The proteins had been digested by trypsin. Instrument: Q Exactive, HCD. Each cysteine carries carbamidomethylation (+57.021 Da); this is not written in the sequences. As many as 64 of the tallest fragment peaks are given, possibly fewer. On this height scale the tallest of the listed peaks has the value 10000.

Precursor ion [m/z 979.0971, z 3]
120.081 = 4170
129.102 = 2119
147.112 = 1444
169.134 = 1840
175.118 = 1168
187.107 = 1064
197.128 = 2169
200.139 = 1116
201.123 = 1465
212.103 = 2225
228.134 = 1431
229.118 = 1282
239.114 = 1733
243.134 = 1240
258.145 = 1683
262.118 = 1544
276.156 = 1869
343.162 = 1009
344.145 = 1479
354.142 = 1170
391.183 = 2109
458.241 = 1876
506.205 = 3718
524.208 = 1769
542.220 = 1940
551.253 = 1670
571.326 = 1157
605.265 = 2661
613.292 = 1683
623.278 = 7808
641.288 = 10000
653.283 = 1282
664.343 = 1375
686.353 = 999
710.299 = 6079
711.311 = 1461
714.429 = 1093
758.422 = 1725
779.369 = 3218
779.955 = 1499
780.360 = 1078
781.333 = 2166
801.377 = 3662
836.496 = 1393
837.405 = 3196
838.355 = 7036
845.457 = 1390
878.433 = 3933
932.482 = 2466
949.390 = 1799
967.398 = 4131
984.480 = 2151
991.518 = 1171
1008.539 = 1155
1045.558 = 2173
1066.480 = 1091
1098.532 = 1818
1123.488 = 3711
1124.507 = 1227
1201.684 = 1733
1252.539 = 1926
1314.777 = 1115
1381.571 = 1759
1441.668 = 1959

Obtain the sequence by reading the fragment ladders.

Precursor m/z 979.0971, charge 3+, neutral mass 2934.269 Da.

In the y series, reading runs from the C-terminus and begins at water plus a proton (19.018):
y1 147.112: +128.094 = K
y2 276.156: +129.044 = E
y3 391.183: +115.027 = D
y4 506.205: +115.022 = D
y5 653.283: +147.078 = F
y6 710.299: +57.016 = G
y7 781.333: +71.034 = A
y8 838.355: +57.022 = G
y9 967.398: +129.043 = E
y10 1066.480: +99.082 = V
y11 1123.488: +57.008 = G
y12 1252.539: +129.051 = E
y13 1381.571: +129.032 = E
Going from the last y ion to the whole peptide (MH+): 1553.71 = a gap, not read here

The b ladder begins at 1.007 (a proton) and is read from the N-terminus:
b2 239.114: +238.107 = a gap that could be H + T
b3 354.142: +115.028 = D
b5 542.220: +188.078 = a gap that could be G + M, or S + T
b6 641.288: +99.068 = V
b8 837.405: +196.117 = a gap that could be P + V
b9 984.480: +147.075 = F
b10 1098.532: +114.052 = N
b(n) 1441.668: +343.136 = a gap, not read here

Joining the ladders at b 1441.668 and y 1381.571: 113.05 = L/I

These steps get as far as [238.107 Da]D[188.078 Da]V[196.117 Da]FN[343.136 Da]LEEGVEGAGFDDEK, leaving the gaps open. L = Leu or Ile.

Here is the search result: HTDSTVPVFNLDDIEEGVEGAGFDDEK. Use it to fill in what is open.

238.107: HT, 238.107 by calculation
188.078: ST, 188.080 by calculation
196.117: PV, 196.121 by calculation
343.136: LDD, 343.138 by calculation
Peptide mass: 2934.304 Da (calculated).

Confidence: highly likely
What each peak is: imm. F (120.081); y1-H2O (129.102); y1 (147.112); int(VP-CO) (169.134); int(VP) (197.128); int(NL-CO) (200.139); int(TV) (201.123); int(NL) (228.134); int(LD) (229.118); b2 (239.114); int(IE) (243.134); y2-H2O (258.145); int(FN) (262.118); y2 (276.156); int(NLD) (343.162); int(LDD) (344.145); b3 (354.142); y3 (391.183); int(PVFN) (458.241); y4 (506.205); b5-H2O (524.208); b5 (542.220); int(PVFNL) (571.326); a6 (613.292); b6-H2O (623.278); b6 (641.288); y5 (653.283); int(PVFNLD) (686.353); y6 (710.299); y7 (781.333); b8 (837.405); y8 (838.355); y9-H2O (949.390); y9 (967.398); b9 (984.480); y10 (1066.480); b10 (1098.532); y11 (1123.488); y12 (1252.539); y13 (1381.571); b13 (1441.668)